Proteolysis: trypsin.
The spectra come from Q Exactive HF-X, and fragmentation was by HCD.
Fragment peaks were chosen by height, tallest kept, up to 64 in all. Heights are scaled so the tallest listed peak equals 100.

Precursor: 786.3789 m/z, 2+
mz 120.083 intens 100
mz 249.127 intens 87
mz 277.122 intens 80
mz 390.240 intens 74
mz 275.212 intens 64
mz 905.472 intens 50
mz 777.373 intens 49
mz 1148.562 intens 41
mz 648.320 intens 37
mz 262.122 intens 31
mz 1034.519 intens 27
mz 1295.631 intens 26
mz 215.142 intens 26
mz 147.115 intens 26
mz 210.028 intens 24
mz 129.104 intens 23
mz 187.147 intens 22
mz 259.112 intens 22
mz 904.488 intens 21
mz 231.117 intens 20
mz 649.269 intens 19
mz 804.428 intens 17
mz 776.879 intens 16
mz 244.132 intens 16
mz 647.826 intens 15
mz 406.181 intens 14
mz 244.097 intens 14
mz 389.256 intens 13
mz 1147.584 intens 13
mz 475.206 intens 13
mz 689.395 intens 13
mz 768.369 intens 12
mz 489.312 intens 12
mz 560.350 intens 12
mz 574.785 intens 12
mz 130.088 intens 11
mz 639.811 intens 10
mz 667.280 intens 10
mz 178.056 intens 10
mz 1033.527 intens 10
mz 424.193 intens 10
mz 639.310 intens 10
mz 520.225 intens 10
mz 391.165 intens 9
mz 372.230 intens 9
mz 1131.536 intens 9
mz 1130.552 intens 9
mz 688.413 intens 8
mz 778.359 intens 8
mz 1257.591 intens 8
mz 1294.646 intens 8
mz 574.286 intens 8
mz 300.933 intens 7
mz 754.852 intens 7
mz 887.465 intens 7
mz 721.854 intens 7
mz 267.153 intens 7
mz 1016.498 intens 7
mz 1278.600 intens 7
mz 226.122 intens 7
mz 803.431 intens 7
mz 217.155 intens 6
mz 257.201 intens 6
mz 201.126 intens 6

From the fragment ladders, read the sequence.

The neutral mass of the precursor (m/z 786.3789, 2+) is 1570.743 Da.

y series (read from the C-terminus; start 19.018, water plus a proton):
y1 147.115: +128.097 = K
y2 275.212: +128.097 = K
y3 390.240: +115.028 = maybe D
y4 489.312: +99.072 = V
y5 560.350: +71.038 = A
y6 689.395: +129.045 = E
y7 804.428: +115.033 = D
y8 905.472: +101.044 = T
y9 1034.519: +129.047 = E
y10 1148.562: +114.043 = N
y11 1295.631: +147.069 = F
Last y -> MH+ (whole peptide): 276.12 = tentatively E + F, order unknown

Stepping through the b ions from the N-terminus, beginning from a proton (1.007):
b2 277.122: +276.115 = tentatively E + F, order unknown
b3 424.193: +147.071 = F
b5 667.280: +243.087 = tentatively D + Q, or E + N, or G + W, order unknown

Result: [gap 276.115]FNETDEAV[gap 115.028]KK, incomplete where a mass is shown.

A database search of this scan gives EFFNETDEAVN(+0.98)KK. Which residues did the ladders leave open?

Gap 276.115 -> EF (276.111)
Gap 115.028 -> N(+0.98) (115.027)
Its calculated mass is 1570.715 Da, and the precursor gives 1570.743.

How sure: 98%
Matched peaks: 120.083 is F immonium, 129.104 is y1-H2O, 130.088 is y1-NH3, 147.115 is y1, 244.097 is int NE, 244.132 is int N(+0.98)K, 249.127 is a2, 257.201 is y2-H2O, 259.112 is b2-H2O, 262.122 is int FN, 275.212 is y2, 277.122 is b2, 372.230 is y3-H2O, 390.240 is y3, 391.165 is int FNE, 406.181 is b3-H2O, 424.193 is b3, 489.312 is y4, 520.225 is b4-H2O, 560.350 is y5, 574.785 is y10 2+, 639.310 is y11-H2O 2+, 639.811 is y11-NH3 2+, 648.320 is y11 2+, 649.269 is b5-H2O, 667.280 is b5, 689.395 is y6, 721.854 is y12 2+, 777.373 is prec-H2O 2+, 804.428 is y7, 887.465 is y8-H2O, 905.472 is y8, 1016.498 is y9-H2O, 1034.519 is y9, 1130.552 is y10-H2O, 1131.536 is y10-NH3, 1148.562 is y10, 1278.600 is y11-NH3, 1295.631 is y11